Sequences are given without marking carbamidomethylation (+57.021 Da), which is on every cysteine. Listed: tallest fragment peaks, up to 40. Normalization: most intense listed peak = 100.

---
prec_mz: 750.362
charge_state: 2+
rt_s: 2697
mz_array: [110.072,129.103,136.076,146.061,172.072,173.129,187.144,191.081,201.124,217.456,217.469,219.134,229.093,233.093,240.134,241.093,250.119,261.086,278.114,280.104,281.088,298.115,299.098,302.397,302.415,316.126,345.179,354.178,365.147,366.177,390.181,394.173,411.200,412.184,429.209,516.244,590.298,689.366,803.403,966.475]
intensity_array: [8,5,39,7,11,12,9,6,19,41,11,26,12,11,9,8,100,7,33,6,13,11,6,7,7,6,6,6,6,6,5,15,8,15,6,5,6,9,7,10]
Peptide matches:
#1 NYSK[GG]M[Oxidation]IVGNGSLS (prob. 0.90)
Modified residues: a diglycine remnant of ubiquitin on K4 and oxidation on M5; Calculated mass: 1498.7086 Da; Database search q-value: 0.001; Residues whose order the peaks leave open: N1-Y2, K4-V7, G8-S11, L12-S13
Ions assigned: 136.076 is Imm-Y, 172.072 is internal-GN, 201.124 is y2-H2O, 219.134 is y2, 229.093 is internal-GNG, 250.119 is a2, 261.086 is b2-NH3, 278.114 is b2, 316.126 is internal-GNGS, 345.179 is y4-H2O, 365.147 is b3, 390.181 is internal-K[GG]M[Oxidation], 516.244 is y6-H2O, 590.298 is internal-SK[GG]M[Oxidation]I, 803.403 is b6-CH4SO, 966.475 is b7

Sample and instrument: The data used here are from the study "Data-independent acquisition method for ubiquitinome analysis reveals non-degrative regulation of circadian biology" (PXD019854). The sample is from Homo sapiens. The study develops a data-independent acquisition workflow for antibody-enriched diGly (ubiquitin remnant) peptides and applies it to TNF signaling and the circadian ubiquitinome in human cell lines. Digest: trypsin. For these measurements the instrument was Q Exactive and fragmentation was done by HCD.